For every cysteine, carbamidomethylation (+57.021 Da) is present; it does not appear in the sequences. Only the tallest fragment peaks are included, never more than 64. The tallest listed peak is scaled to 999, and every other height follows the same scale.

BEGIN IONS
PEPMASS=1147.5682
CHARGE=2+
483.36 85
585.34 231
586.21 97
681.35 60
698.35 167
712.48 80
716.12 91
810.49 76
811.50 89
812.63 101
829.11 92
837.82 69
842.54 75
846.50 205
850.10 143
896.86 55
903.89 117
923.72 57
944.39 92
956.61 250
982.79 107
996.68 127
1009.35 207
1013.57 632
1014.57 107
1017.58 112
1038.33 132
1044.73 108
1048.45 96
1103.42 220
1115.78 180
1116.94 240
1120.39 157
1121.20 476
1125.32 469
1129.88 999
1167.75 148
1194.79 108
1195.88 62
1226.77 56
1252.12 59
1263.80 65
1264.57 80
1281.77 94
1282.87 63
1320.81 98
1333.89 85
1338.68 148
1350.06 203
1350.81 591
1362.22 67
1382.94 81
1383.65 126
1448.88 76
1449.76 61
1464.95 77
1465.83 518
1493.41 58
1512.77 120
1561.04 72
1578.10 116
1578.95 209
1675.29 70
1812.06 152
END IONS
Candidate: EMLNDLIDSNK[+8.0142]GPFNDNTIK[+8.0142] (confidence 0.99)
Formula: C85[13C]12H156N22[15N]4O35S; Theoretical neutral mass: 2293.1231 Da; Precursor error: -0.6 ppm; From protein: DAHP synthetase-chorismate mutase (NWMN_1630, A0A0H3K927); Taxon: Staphylococcus aureus; Observed mass: 2293.122 Da
Labelled peaks: 483.36 is y4+, 585.34 is b5-H2O+, 586.21 is b5-H2O+ 13C, 698.35 is b6-H2O+, 712.48 is y6+, 811.50 is b7-H2O+, 812.63 is b7-NH3+, 842.54 is y7-NH3+, 846.50 is y15++, 944.39 is b8+, 956.61 is y8+, 996.68 is y9-NH3+, 1013.57 is y9+, 1017.58 is y18++, 1281.77 is b11+, 1282.87 is b11+ 13C, 1320.81 is b12-H2O+, 1338.68 is b12+, 1350.81 is y12+, 1448.88 is y13-NH3+, 1449.76 is y13-NH3+ 13C, 1465.83 is y13+, 1561.04 is y14-H2O+, 1578.95 is y14+, 1812.06 is b16+

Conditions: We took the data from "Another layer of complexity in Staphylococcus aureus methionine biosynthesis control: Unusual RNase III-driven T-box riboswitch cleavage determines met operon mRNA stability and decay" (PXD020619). The sample analysed here came from Staphylococcus aureus subsp. aureus str. Newman. The proteins were cleaved with trypsin. The fragment scans are low resolution (about ±0.5 m/z).